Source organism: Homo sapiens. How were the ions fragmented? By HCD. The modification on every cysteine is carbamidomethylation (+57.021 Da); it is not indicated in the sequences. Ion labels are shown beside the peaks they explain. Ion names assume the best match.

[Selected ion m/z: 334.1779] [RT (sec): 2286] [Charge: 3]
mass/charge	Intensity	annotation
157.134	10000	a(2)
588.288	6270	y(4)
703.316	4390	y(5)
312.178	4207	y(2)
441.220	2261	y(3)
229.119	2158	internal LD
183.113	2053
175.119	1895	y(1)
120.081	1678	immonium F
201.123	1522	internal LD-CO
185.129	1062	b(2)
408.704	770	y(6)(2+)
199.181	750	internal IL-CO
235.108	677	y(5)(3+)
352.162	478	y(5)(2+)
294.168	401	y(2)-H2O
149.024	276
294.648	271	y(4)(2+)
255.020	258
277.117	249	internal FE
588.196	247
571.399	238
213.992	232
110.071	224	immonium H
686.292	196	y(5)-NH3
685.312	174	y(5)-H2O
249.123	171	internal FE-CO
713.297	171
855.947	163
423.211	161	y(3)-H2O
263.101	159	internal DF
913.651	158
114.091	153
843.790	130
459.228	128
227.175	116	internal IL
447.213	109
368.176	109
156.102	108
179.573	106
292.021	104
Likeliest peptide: AILDFEHR
P(correct): 99%
Theoretical neutral mass: 999.5138 Da; Bond coverage: 6 of 7; Protein match: Retroviral-like aspartic protease 1 (ASPRV1, Q53RT3); Observed mass: 999.512 Da